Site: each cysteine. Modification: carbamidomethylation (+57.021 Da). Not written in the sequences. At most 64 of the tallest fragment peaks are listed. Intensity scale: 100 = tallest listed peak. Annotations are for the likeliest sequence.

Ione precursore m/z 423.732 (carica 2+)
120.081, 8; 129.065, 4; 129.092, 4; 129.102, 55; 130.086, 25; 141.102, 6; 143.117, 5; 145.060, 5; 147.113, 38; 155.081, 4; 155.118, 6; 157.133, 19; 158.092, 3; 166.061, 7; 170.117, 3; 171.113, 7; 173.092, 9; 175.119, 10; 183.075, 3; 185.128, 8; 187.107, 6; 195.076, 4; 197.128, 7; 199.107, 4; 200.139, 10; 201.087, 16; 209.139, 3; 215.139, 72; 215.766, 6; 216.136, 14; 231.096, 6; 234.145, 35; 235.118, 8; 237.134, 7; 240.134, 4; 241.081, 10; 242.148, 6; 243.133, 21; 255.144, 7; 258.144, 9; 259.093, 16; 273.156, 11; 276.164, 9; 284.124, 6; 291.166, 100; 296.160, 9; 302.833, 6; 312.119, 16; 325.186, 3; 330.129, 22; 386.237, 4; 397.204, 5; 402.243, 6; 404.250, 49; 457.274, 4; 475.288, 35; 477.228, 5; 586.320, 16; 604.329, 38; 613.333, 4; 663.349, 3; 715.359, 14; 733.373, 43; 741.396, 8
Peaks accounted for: 147.113 is y1 +K | 234.145 is y2 +S | 291.166 is y3 +G | 404.250 is y4 +L | 475.288 is y5 +A | 604.329 is y6 +E | 733.373 is y7 +E | 243.133 is b2 +IE | 129.102 is y1-H2O | 130.086 is y1-NH3 | 216.136 is y2-H2O | 273.156 is y3-H2O | 386.237 is y4-H2O | 457.274 is y5-H2O | 586.320 is y6-H2O | 715.359 is y7-H2O | 215.139 is a2 | 143.117 is LG-CO internal | 145.060 is GS internal | 157.133 is AL-CO internal | 171.113 is LG internal | 173.092 is EA-CO internal | 183.075 is EA-H2O internal | 185.128 is AL internal | 201.087 is EA internal | 231.096 is EE-CO internal | 240.134 is LGS-H2O internal | 241.081 is EE-H2O internal | 242.148 is ALG internal | 258.144 is LGS internal | 259.093 is EE internal | 312.119 is EEA-H2O internal | 330.129 is EEA internal
First choice: IEEALGSK, probability 0.99
Mods: none | Formula: C36H63N9O14 | Theoretical neutral mass: 845.4494 Da | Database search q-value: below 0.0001 | Residues the ladder does not order: none

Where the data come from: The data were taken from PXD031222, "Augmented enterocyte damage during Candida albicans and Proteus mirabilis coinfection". Organisms in this study: Candida albicans and Proteus mirabilis HI4320. Sample details: strain: HI4320; medium: KBM cell culture medium; treatment: none (unconditioned medium); time: 5 h. The proteins were cleaved with trypsin. Source instrument: Q Exactive HF.